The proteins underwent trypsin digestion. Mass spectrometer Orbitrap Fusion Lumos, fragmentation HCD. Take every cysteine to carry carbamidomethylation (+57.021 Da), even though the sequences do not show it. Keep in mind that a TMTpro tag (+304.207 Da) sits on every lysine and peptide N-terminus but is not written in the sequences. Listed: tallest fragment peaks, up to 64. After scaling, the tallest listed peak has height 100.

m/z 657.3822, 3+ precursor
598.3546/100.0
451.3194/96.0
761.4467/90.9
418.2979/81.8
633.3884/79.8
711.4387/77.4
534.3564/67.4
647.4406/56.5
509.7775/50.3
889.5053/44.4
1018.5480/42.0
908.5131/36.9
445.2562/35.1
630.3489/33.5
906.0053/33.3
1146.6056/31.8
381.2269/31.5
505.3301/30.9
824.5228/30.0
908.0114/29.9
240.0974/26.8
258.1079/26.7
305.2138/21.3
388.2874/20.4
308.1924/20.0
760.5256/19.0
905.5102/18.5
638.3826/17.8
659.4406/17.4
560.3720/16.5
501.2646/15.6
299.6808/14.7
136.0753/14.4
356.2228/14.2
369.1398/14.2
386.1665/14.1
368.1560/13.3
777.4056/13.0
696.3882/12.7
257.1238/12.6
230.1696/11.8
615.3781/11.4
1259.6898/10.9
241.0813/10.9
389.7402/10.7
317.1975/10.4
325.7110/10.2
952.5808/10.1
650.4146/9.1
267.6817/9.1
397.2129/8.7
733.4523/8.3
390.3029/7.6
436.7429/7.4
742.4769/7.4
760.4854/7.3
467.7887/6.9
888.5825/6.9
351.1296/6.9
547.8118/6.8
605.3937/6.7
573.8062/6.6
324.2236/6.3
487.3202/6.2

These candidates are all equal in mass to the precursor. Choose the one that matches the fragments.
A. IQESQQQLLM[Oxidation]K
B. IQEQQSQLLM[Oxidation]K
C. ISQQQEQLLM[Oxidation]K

Answer C: ISQQQEQLLM[Oxidation]K. For the b and y ions, the match counts are 11 for A, 11 for B and 15 for C.

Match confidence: 99%
Fragment annotation: 598.3546 (y2), 451.3194 (y1), 761.4467 (b4), 418.2979 (b1), 633.3884 (b3), 711.4387 (y3), 534.3564 (y2-CH4SO), 647.4406 (y3-CH4SO), 889.5053 (b5), 1018.5480 (b6), 1146.6056 (b7), 505.3301 (b2), 824.5228 (y4), 240.0974 (int(QE-H2O)), 258.1079 (int(QE)), 305.2138 (cleaved tag), 760.5256 (y4-CH4SO), 299.6808 (y2++), 356.2228 (y3++), 386.1665 (int(QQE)), 368.1560 (int(QQE-H2O)), 257.1238 (int(QQ)), 615.3781 (b3-H2O), 1259.6898 (b8), 952.5808 (y5), 267.6817 (y2-CH4SO++), 733.4523 (a4), 390.3029 (a1), 888.5825 (y5-CH4SO), 605.3937 (a3), 324.2236 (y3-CH4SO++), 487.3202 (b2-H2O)